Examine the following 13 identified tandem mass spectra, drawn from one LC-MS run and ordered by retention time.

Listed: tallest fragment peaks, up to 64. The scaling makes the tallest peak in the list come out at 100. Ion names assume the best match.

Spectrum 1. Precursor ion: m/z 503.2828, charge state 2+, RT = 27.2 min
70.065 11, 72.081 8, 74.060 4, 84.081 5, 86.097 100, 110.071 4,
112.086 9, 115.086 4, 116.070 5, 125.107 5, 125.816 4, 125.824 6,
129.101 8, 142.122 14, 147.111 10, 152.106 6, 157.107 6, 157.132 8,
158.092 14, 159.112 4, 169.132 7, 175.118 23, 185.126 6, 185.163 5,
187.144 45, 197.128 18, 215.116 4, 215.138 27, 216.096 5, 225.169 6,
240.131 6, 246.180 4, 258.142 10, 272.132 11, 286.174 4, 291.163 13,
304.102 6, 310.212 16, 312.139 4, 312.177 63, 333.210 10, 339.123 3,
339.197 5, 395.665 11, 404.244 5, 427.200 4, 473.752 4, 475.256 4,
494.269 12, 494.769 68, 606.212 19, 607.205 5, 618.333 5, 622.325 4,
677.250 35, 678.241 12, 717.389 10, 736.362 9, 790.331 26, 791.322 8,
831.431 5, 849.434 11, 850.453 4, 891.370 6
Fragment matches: 175.118 [y1]; 475.256 [y5]; 622.325 [y6]; 736.362 [y7]; 849.434 [y8]; 618.333 [b5]; 717.389 [b6]; 831.431 [b8]; 157.107 [y1-H2O]; 158.092 [y1-NH3]; 215.116 [y2-NH3]; 272.132 [y3-NH3]; 494.269 [prec-H2O++]; 494.769 [prec-NH3++]; 72.081 [Imm-V]; 86.097 [Imm-L/I]; 112.086 [Imm-R-NH3]
Hits: {"RINFSVGGR": "almost certain"}

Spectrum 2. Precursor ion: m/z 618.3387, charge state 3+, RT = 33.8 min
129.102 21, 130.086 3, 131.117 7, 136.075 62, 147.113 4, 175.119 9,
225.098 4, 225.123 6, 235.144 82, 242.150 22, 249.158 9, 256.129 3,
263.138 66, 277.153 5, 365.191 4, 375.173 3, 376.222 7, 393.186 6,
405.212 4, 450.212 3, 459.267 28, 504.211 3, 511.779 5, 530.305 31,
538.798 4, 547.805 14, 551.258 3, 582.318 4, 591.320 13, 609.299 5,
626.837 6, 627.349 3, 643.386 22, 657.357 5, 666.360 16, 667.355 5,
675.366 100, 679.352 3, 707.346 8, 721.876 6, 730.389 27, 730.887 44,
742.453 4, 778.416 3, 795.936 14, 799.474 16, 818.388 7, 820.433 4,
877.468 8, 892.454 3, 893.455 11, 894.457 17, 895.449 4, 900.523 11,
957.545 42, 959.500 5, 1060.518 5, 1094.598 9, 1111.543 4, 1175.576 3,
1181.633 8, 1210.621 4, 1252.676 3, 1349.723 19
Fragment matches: 175.119 [y1]; 459.267 [y5]; 530.305 [y6]; 643.386 [y7]; 742.453 [y8]; 799.474 [y9]; 900.523 [y10]; 957.545 [y11]; 1094.598 [y12]; 547.805 [y12++]; 1181.633 [y13]; 591.320 [y13++]; 1252.676 [y14]; 626.837 [y14++]; 1349.723 [y15]; 675.366 [y15++]; 795.936 [y17++]; 877.468 [y18++]; 263.138 [b2]; 376.222 [b3]; 1111.543 [b11]; 1210.621 [b12]; 538.798 [y12-H2O++]; 582.318 [y13-H2O++]; 666.360 [y15-H2O++]; 730.389 [y16-H2O++]; 730.887 [y16-NH3++]; 235.144 [a2]; 225.098 [internal-SH]; 242.150 [internal-IQ]; 249.158 [internal-YI-CO]; 256.129 [internal-PAS]; 277.153 [internal-YI]; 393.186 [internal-PASH]; 405.212 [internal-YIQ]; 551.258 [internal-PASHGT]; 136.075 [Imm-Y]
Hits: {"VYIQPASHGTGVIAGGAVR": "almost certain"}

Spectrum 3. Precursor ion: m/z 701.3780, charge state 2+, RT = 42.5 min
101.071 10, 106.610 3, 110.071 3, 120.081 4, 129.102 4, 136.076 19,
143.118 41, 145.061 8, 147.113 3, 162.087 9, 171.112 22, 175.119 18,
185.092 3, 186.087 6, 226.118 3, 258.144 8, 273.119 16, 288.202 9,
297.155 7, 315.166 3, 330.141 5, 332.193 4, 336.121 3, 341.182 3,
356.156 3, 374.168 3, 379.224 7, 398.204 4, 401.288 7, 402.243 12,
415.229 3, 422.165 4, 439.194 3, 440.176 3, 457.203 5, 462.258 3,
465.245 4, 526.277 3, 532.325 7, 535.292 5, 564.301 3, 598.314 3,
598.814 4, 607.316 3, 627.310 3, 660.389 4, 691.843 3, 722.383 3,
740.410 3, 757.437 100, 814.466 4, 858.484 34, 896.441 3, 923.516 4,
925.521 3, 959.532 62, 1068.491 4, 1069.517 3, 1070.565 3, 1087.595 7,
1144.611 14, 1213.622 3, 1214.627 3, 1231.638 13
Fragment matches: 175.119 [y1]; 288.202 [y2]; 401.288 [y3]; 532.325 [y4]; 660.389 [y5]; 757.437 [y6]; 379.224 [y6++]; 858.484 [y7]; 959.532 [y8]; 1087.595 [y9]; 1144.611 [y10]; 1231.638 [y11]; 171.112 [b2]; 258.144 [b3]; 315.166 [b4]; 740.410 [y6-NH3]; 1070.565 [y9-NH3]; 535.292 [y9-H2O++]; 564.301 [y10-NH3++]; 1213.622 [y11-H2O]; 1214.627 [y11-NH3]; 607.316 [y11-H2O++]; 297.155 [b4-H2O]; 627.310 [b7-H2O]; 143.118 [a2]; 145.061 [internal-SG]; 186.087 [internal-GQ]; 226.118 [internal-PQ]; 273.119 [internal-SGQ]; 374.168 [internal-SGQT]; 101.071 [Imm-Q]
Hits: {"GISGQTTPQMLIR": "almost certain"}

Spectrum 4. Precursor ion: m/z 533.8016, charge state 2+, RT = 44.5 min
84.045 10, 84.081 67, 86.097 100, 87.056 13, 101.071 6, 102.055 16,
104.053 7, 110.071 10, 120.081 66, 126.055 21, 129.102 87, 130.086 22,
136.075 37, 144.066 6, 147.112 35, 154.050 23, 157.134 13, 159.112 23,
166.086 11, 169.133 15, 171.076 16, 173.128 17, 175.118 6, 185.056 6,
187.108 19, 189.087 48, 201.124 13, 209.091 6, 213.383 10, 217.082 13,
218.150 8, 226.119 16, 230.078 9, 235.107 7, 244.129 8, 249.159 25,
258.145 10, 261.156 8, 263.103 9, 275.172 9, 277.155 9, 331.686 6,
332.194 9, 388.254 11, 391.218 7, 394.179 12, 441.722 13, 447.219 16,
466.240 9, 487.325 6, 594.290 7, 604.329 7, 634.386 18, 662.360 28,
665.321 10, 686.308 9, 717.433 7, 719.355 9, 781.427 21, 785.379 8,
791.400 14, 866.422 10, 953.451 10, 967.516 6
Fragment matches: 147.112 [y1]; 275.172 [y2]; 388.254 [y3]; 487.325 [y4]; 634.386 [y5]; 781.427 [y6]; 391.218 [y6++]; 967.516 [y8]; 187.108 [b2]; 129.102 [y1-H2O]; 130.086 [y1-NH3]; 258.145 [y2-NH3]; 717.433 [y6-CH4SO]; 159.112 [a2]; 394.179 [internal-VM[Oxidation]F]; 84.045 [Imm-Q-NH3]; 84.081 [Imm-K-NH3]; 86.097 [Imm-L/I]; 101.071 [Imm-Q]; 104.053 [Imm-M]; 120.081 [Imm-F]
Hits: {"VSVM[Oxidation]FVIQK": "almost certain"}

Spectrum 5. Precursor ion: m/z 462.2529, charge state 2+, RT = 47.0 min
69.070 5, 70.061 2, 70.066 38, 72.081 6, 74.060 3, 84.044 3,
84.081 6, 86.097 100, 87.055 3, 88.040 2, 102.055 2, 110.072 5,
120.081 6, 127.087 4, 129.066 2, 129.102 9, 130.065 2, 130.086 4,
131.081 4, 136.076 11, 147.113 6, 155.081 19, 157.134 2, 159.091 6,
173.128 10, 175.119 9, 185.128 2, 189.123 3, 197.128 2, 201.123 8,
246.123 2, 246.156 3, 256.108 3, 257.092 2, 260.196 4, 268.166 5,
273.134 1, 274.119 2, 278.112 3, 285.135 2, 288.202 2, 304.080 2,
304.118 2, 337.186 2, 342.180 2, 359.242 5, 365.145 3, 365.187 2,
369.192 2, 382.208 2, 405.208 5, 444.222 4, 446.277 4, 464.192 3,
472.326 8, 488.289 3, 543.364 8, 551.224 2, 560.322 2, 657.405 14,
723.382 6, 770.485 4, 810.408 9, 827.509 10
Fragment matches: 147.113 [y1]; 260.196 [y2]; 446.277 [y3]; 560.322 [y4]; 723.382 [y5]; 810.408 [y6]; 201.123 [b2]; 129.102 [y1-H2O]; 130.086 [y1-NH3]; 173.128 [a2]; 278.112 [internal-YN]; 365.145 [internal-SYN]; 464.192 [internal-YNW]; 551.224 [internal-SYNW]; 84.081 [Imm-K-NH3]; 86.097 [Imm-L/I]; 87.055 [Imm-N]; 136.076 [Imm-Y]; 159.091 [Imm-W]
Hits: {"ISYNWLK": "almost certain"}

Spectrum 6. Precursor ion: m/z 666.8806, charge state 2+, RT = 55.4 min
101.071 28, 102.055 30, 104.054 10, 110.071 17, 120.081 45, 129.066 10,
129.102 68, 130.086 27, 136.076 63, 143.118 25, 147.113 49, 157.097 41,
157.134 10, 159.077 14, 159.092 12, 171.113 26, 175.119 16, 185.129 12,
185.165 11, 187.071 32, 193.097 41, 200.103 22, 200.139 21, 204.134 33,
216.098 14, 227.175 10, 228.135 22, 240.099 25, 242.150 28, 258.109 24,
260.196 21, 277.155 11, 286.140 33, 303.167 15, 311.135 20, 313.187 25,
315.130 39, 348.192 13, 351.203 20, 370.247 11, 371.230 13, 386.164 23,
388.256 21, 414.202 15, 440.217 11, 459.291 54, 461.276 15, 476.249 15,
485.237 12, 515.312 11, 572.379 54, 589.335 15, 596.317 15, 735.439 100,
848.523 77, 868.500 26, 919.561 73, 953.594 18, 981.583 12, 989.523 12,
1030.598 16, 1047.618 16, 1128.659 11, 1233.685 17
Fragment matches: 147.113 [y1]; 260.196 [y2]; 388.256 [y3]; 459.291 [y4]; 572.379 [y5]; 735.439 [y6]; 848.523 [y7]; 919.561 [y8]; 1047.618 [y9]; 1233.685 [y11]; 157.097 [b2]; 286.140 [b3]; 414.202 [b4]; 485.237 [b5]; 130.086 [y1-NH3]; 370.247 [y3-H2O]; 371.230 [y3-NH3]; 1030.598 [y9-NH3]; 129.102 [a2]; 157.134 [internal-AL-CO]; 159.077 [internal-GE-CO]; 185.129 [internal-AL]; 187.071 [internal-GE]; 200.103 [internal-QA]; 240.099 [internal-EQ-H2O]; 242.150 [internal-QL]; 258.109 [internal-EQ]; 277.155 [internal-LY]; 313.187 [internal-QAL]; 315.130 [internal-GEQ]; 348.192 [internal-ALY]; 386.164 [internal-GEQA]; 461.276 [internal-ALYL]; 476.249 [internal-QALY]; 101.071 [Imm-Q]; 102.055 [Imm-E]; 136.076 [Imm-Y]
Hits: {"VGEQALYLAQLK": "almost certain"}
Further peaks fit a co-eluting peptide: GRLNVLTNIFGK/2 at m/z 666.39, with 204.134 [y2]; 351.203 [y3]; 868.500 [b8]; 981.583 [b9]; 1128.659 [b10]

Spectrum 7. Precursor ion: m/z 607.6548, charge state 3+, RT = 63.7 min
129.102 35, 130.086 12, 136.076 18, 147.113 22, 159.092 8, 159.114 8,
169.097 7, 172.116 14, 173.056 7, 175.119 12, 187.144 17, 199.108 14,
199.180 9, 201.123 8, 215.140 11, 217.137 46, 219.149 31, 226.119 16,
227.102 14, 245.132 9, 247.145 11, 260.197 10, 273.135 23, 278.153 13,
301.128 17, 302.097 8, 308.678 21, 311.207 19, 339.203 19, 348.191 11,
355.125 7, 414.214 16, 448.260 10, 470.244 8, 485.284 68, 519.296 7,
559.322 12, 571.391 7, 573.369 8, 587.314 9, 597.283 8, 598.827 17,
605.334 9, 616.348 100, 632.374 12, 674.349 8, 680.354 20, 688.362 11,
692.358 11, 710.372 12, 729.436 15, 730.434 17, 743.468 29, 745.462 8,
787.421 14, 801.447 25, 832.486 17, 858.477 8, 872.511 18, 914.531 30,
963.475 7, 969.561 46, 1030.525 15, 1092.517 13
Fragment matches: 147.113 [y1]; 278.153 [y2]; 448.260 [y4]; 519.296 [y5]; 616.348 [y6]; 308.678 [y6++]; 729.436 [y7]; 858.477 [y8]; 1030.525 [y10]; 605.334 [b5]; 692.358 [b6]; 963.475 [b9]; 1092.517 [b10]; 129.102 [y1-H2O]; 130.086 [y1-NH3]; 226.119 [b2-H2O]; 227.102 [b2-NH3]; 587.314 [b5-H2O]; 674.349 [b6-H2O]; 302.097 [internal-GDE]; 339.203 [internal-LPAG]; 470.244 [internal-PAGIM]
Hits: {"DKFTISVGDELPAGIMK": "almost certain"}

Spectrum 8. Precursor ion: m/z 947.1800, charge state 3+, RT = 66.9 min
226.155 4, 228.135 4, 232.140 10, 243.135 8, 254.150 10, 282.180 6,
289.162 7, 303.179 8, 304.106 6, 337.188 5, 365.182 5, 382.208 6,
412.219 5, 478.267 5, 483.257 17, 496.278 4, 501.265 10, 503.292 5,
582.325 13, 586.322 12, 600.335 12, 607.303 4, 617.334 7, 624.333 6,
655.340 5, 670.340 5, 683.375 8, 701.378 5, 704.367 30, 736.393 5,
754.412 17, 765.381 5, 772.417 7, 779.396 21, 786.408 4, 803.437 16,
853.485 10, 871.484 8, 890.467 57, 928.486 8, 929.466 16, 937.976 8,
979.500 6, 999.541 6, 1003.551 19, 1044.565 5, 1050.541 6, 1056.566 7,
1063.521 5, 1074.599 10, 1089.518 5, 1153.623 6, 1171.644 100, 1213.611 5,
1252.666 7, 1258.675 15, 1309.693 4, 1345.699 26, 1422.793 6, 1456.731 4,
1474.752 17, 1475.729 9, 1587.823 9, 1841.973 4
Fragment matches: 232.140 [y2]; 303.179 [y3]; 503.292 [y5]; 617.334 [y6]; 704.367 [y7]; 803.437 [y8]; 890.467 [y9]; 1003.551 [y10]; 1074.599 [y11]; 1171.644 [y12]; 586.322 [y12++]; 1258.675 [y13]; 1345.699 [y14]; 1474.752 [y15]; 1587.823 [y16]; 501.265 [b6]; 600.335 [b7]; 701.378 [b8]; 772.417 [b9]; 871.484 [b10]; 999.541 [b11]; 1056.566 [b12]; 1153.623 [b13]; 786.408 [y8-NH3]; 1456.731 [y15-H2O]; 254.150 [b3-H2O]; 412.219 [b5-H2O]; 483.257 [b6-H2O]; 582.325 [b7-H2O]; 683.375 [b8-H2O]; 754.412 [b9-H2O]; 853.485 [b10-H2O]; 228.135 [internal-VQ]; 243.135 [internal-LE]; 282.180 [internal-PAI]; 382.208 [internal-VQGP]
Hits: {"ATVTGAVTAVQGPVLESSPAISVSNSLAGR": "almost certain"}

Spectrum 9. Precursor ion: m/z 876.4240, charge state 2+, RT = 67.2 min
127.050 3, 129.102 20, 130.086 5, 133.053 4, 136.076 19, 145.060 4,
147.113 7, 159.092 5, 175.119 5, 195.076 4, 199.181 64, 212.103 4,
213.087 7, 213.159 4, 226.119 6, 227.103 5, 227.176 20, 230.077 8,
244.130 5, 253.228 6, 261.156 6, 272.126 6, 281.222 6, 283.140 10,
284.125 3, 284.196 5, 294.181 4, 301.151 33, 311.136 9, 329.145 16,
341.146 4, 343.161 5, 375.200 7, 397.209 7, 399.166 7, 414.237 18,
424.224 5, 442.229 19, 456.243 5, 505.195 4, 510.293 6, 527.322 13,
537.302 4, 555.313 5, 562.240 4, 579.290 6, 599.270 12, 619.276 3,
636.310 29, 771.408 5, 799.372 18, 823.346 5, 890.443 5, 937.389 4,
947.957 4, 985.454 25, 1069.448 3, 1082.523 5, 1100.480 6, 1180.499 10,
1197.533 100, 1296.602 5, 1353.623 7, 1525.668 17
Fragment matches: 147.113 [y1]; 261.156 [y2]; 375.200 [y3]; 579.290 [y5]; 636.310 [y6]; 799.372 [y7]; 985.454 [y8]; 1100.480 [y9]; 1197.533 [y10]; 599.270 [y10++]; 1296.602 [y11]; 1353.623 [y12]; 1525.668 [y14]; 227.176 [b2]; 284.196 [b3]; 456.243 [b5]; 555.313 [b6]; 129.102 [y1-H2O]; 130.086 [y1-NH3]; 244.130 [y2-NH3]; 1180.499 [y10-NH3]; 537.302 [b6-H2O]; 199.181 [a2]; 527.322 [a6]; 213.087 [internal-PD]; 230.077 [internal-GDG]; 272.126 [internal-DGV]; 329.145 [internal-GDGV]; 343.161 [internal-IGDG]; 399.166 [internal-PDW]; 136.076 [Imm-Y]; 159.092 [Imm-W]
Hits: {"IIGDGVPDWYGGFNNK": "almost certain"}

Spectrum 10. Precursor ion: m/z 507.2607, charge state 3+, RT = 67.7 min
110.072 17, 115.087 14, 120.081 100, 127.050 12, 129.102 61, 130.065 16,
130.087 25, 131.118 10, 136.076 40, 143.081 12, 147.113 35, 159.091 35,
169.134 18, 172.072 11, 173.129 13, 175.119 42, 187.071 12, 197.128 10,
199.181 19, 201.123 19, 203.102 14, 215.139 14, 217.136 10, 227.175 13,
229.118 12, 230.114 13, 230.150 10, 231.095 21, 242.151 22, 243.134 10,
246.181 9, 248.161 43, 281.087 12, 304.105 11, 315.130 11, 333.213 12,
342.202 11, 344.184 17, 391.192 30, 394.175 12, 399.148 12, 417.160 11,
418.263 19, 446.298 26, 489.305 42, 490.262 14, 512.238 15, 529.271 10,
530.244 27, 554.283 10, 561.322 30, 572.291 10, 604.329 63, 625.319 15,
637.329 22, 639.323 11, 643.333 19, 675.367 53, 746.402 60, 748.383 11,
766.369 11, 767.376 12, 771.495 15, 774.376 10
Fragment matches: 147.113 [y1]; 248.161 [y2]; 418.263 [y4]; 489.305 [y5]; 604.329 [y6]; 675.367 [y7]; 746.402 [y8]; 231.095 [b2]; 344.184 [b3]; 572.291 [b5]; 643.333 [b6]; 774.376 [b7]; 129.102 [y1-H2O]; 130.087 [y1-NH3]; 230.150 [y2-H2O]; 201.123 [y4-NH3++]; 554.283 [b5-H2O]; 625.319 [b6-H2O]; 203.102 [a2]; 242.151 [internal-AGI]; 315.130 [internal-ADAG]; 342.202 [internal-LID]
Hits: {"TELIDAMAADAGITK": "almost certain"}
Further peaks fit a co-eluting peptide: LMTQYLEFVTDR/3 at m/z 505.92, with 175.119 [y1]; 391.192 [y3]; 490.262 [y4]; 637.329 [y5]; 766.369 [y6]

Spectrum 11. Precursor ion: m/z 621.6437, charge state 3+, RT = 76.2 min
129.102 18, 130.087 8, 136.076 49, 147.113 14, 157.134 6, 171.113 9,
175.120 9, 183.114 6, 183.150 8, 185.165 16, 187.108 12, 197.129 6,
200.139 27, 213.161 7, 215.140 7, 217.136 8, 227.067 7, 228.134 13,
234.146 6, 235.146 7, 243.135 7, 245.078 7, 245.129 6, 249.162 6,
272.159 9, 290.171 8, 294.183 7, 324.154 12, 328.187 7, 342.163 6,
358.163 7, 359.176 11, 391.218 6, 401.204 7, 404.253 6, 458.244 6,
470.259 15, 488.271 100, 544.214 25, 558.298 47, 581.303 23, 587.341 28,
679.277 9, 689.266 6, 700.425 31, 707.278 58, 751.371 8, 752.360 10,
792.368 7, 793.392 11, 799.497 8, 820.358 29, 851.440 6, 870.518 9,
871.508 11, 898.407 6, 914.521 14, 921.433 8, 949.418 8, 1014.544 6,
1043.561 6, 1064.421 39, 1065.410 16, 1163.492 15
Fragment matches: 147.113 [y1]; 914.521 [y8]; 1043.561 [y9]; 544.214 [b5]; 707.278 [b6]; 820.358 [b7]; 129.102 [y1-H2O]; 130.087 [y1-NH3]; 689.266 [b6-H2O]; 792.368 [a7]; 358.163 [internal-EEV]; 136.076 [Imm-Y]
Hits: {"HGFSDYLEEVLVPTEK": "highly likely"}

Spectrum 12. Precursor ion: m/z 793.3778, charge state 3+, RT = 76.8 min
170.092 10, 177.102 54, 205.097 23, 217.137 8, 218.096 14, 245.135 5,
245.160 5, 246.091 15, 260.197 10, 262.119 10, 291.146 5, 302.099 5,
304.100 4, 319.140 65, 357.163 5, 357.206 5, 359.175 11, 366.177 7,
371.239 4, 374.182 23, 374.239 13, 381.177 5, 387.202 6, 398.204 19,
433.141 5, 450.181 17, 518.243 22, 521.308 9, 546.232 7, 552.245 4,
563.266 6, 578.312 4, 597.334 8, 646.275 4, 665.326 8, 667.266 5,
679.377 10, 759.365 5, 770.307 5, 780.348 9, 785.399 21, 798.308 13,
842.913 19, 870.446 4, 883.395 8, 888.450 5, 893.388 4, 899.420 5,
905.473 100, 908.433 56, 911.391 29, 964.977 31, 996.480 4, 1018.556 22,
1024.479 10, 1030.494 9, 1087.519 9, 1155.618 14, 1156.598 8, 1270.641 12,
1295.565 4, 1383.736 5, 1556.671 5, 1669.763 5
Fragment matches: 260.197 [y2]; 374.239 [y3]; 521.308 [y4]; 679.377 [y6]; 905.473 [y8]; 1018.556 [y9]; 1155.618 [y10]; 578.312 [y10++]; 1270.641 [y11]; 1383.736 [y12]; 785.399 [y14++]; 842.913 [y15++]; 908.433 [y16++]; 964.977 [y17++]; 1030.494 [y18++]; 1087.519 [y19++]; 205.097 [b2]; 319.140 [b3]; 450.181 [b4]; 563.266 [b5]; 888.450 [y8-NH3]; 899.420 [y16-H2O++]; 177.102 [a2]; 291.146 [a3]; 218.096 [internal-NM-CO]; 246.091 [internal-NM]; 262.119 [internal-FN]; 302.099 [internal-DGE]; 359.175 [internal-NMI]; 366.177 [internal-LDH]; 433.141 [internal-MDGE]
Hits: {"GFNMIMDGELDHLPESAFNLK": "almost certain"}

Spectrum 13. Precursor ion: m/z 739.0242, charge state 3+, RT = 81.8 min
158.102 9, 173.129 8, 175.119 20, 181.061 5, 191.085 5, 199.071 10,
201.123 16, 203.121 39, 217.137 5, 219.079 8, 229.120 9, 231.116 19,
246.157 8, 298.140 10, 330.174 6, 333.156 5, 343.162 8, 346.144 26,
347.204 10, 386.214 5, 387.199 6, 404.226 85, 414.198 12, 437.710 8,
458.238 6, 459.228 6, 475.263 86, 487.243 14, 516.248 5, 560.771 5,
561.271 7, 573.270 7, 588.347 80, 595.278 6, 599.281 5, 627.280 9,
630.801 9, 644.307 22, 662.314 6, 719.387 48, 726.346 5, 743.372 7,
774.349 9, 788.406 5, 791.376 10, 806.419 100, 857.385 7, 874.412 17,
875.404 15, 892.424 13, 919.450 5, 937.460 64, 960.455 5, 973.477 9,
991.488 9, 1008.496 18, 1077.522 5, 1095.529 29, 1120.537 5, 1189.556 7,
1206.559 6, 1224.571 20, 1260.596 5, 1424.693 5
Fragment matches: 175.119 [y1]; 246.157 [y2]; 347.204 [y3]; 404.226 [y4]; 475.263 [y5]; 588.347 [y6]; 719.387 [y7]; 806.419 [y8]; 937.460 [y9]; 1008.496 [y10]; 1095.529 [y11]; 1224.571 [y12]; 1424.693 [y14]; 231.116 [b2]; 346.144 [b3]; 459.228 [b4]; 573.270 [b5]; 644.307 [b6]; 791.376 [b7]; 892.424 [b8]; 991.488 [b9]; 1120.537 [b10]; 330.174 [y3-NH3]; 386.214 [y4-H2O]; 387.199 [y4-NH3]; 458.238 [y5-NH3]; 788.406 [y8-H2O]; 919.450 [y9-H2O]; 1077.522 [y11-H2O]; 1206.559 [y12-H2O]; 627.280 [b6-NH3]; 774.349 [b7-NH3]; 874.412 [b8-H2O]; 875.404 [b8-NH3]; 973.477 [b9-H2O]; 1189.556 [b11-H2O]; 1260.596 [b12-H2O]; 203.121 [a2]; 173.129 [internal-TV-CO]; 191.085 [internal-MS-CO]; 201.123 [internal-TV]; 219.079 [internal-MS]; 229.120 [internal-DL]; 333.156 [internal-NAF]; 343.162 [internal-DLN]; 414.198 [internal-DLNA]
Hits: {"MVDLNAFTVESAMSMIAGTAR": "almost certain"}

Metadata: The biological source of the sample is Maribacter sp. MAR_2009_72. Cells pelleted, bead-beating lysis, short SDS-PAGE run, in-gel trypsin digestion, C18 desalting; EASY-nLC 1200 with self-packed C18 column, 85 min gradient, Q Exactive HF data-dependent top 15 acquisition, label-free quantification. Recorded for this sample: strain: MAR_2009_72 (DSM 29384); material: cells; medium: HaHa_100V with 0.3 g/L casamino acids; treatment: galactose; dose: 2 g/L; time: harvest at OD600 0.25. enzyme=trypsin. Measured on Q Exactive HF (HCD).